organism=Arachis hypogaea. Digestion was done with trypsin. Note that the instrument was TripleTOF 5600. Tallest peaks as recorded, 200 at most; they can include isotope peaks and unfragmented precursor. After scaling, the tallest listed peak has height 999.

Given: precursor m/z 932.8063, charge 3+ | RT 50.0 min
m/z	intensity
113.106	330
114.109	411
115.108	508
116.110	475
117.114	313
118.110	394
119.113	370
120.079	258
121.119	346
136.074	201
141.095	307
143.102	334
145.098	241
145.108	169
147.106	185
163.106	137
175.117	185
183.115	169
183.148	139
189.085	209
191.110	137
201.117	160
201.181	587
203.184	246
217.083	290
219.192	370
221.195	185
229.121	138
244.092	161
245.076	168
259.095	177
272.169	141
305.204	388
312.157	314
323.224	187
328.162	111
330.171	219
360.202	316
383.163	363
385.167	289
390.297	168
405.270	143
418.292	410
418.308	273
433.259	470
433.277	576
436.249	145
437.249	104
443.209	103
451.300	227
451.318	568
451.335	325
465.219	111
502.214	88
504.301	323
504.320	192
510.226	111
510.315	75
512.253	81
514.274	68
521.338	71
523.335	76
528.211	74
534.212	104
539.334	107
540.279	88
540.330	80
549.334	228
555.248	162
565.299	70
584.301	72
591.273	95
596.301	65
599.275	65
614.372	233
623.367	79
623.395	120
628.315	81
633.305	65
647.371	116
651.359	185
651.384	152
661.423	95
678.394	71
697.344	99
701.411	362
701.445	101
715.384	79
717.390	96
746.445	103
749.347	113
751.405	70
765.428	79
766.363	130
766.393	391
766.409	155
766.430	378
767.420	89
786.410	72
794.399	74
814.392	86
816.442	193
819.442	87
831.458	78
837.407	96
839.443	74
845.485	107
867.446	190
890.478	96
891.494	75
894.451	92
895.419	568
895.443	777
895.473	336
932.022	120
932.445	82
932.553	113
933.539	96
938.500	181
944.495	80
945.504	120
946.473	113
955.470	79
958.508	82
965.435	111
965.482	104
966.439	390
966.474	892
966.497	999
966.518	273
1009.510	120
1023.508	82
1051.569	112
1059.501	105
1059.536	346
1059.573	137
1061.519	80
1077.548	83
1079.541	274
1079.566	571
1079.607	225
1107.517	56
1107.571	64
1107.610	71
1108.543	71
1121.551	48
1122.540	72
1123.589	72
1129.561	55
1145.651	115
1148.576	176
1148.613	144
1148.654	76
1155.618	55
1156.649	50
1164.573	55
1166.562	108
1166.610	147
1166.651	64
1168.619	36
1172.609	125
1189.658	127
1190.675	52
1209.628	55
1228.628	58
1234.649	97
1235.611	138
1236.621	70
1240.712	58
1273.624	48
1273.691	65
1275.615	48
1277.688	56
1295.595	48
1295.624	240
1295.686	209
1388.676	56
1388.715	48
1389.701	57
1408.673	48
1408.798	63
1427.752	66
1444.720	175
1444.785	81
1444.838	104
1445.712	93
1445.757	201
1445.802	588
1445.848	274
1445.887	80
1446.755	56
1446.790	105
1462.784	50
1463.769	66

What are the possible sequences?
[+304.2054]-QAFDEAISELDTLNEDSYK[+304.2054] - 0.99

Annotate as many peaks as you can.
ion	m/z
reporter ion	113.106
reporter ion	114.109
reporter ion	115.108
reporter ion	116.110
reporter ion	117.114
reporter ion	118.110
reporter ion	119.113
reporter ion	121.119
imm(Y)	136.074
a1	405.270
b1	433.277
y1	451.318
b2	504.301
y2	614.372
y8-H2O²⁺	628.315
b3	651.384
y3	701.411
b4	766.409
y4	816.442
a5	867.446
b5	895.443
b6	966.474
a7	1051.569
y6	1059.536
b7	1079.566
b8-H2O	1148.576
b8	1166.610
y7	1172.609
b9	1295.624
y9	1388.676